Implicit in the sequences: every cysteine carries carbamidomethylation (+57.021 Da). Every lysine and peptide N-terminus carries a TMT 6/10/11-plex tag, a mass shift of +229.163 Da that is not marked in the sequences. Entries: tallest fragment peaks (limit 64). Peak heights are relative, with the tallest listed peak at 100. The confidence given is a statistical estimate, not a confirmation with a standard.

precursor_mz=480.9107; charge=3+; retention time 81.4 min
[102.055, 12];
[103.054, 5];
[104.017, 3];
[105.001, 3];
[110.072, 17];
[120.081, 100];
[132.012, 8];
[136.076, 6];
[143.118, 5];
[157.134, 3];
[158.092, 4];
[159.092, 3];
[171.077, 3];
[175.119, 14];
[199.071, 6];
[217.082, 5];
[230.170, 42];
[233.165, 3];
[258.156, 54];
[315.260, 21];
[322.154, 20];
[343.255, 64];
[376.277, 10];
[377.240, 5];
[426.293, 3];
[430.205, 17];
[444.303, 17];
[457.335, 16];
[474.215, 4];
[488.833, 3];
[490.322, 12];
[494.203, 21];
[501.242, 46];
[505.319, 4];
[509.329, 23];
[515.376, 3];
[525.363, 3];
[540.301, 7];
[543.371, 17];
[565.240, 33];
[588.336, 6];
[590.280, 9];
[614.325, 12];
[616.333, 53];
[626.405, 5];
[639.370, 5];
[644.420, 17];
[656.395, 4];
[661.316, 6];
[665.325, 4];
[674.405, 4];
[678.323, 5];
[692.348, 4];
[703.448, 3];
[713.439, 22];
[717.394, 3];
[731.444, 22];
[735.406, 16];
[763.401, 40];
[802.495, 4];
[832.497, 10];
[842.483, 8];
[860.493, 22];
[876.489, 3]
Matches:
1) IP[+15.9949]CFLAGDM[+15.9949]R (0.90)
Modified residues: oxidation on P2 and oxidation on M9
Monoisotopic mass: 1439.7104 Da
Explained intensity: 61%
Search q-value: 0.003
From protein: Myeloperoxidase (Mpo, P11247)
Position in protein: 370-379
Species: Mus musculus
Residues whose order the peaks leave open: P2-C3, G7-D8
What each peak is:
y1 175.119
y2 322.154
y4 494.203
y5 565.240
y6 678.323
b1 343.255
b3 616.333
b4 763.401
b5 876.489
y1-NH3 158.092
y2-CH4SO 258.156
y4-CH4SO 430.205
y5-CH4SO 501.242
y6-CH4SO 614.325
a1 315.260
a3 588.336
a4 735.406
imm(F) 120.081
tag ion 230.170

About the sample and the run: Organism of origin: Mus musculus. Experimental condition: material: bone marrow myeloid progenitor cells (Lineage- Sca1- Kit+); genotypes mixed: control (Elp3 floxed) and Elp3-deficient (Elp3 floxed vav-iCre), 3 each. Protein cleavage by trypsin. Mass spectrometer: Q Exactive.